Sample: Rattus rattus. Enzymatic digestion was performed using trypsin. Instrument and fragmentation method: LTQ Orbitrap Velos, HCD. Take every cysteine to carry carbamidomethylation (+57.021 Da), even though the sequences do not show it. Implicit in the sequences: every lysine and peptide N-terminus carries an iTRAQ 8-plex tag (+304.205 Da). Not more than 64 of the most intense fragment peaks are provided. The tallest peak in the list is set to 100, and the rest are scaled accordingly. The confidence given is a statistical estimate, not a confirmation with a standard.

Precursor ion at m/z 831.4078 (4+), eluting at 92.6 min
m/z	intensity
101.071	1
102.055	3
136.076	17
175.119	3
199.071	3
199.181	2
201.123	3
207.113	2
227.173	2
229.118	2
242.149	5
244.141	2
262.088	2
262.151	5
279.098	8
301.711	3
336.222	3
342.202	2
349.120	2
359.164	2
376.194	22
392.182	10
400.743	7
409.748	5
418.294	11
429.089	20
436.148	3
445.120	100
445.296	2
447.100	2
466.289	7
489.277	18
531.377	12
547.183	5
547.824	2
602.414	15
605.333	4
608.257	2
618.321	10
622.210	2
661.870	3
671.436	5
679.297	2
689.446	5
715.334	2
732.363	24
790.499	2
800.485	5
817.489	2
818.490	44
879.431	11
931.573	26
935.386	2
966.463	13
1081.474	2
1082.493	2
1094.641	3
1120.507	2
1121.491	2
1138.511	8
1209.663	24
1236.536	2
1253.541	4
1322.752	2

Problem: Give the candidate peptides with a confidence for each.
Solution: LLASEIYDILQSSNM(+15.99)ADGDSFNEINSR
Certainty: 99%
Also possible: none

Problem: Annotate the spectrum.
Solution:
ion	m/z
y1	175.119
y2	262.151
y3	376.194
y4	489.277
y5	618.321
y6	732.363
y7	879.431
y8	966.463
y10	1138.511
y11	1253.541
b1	418.294
b2	531.377
b3	602.414
b4	689.446
b5	818.490
b6	931.573
b7	1094.641
b8	1209.663
b9	1322.752
y2-H2O	244.141
y3-NH3	359.164
y6-NH3	715.334
y10-H2O	1120.507
y10-NH3	1121.491
y17-H2O++	935.386
b4-H2O	671.436
b5-H2O	800.485
a5	790.499
int(IL-CO)	199.181
int(DI-CO)	201.123
int(IL)	227.173
int(DI)	229.118
int(LQ)	242.149
int(NM(+15.99))	262.088
int(YD)	279.098
int(DIL)	342.202
int(SNM(+15.99))	349.120
int(IYD)	392.182
int(SSNM(+15.99))	436.148
imm(Q)	101.071
imm(E)	102.055
imm(Y)	136.076

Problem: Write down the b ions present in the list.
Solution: b1, b2, b3, b4, b5, b6, b7, b8 and b9.

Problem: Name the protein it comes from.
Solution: Armadillo repeat-containing protein 1 (Armc1, A0A9K3Y717, Rattus norvegicus), residues 101 to 127.

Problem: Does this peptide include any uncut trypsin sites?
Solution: The peptide contains none.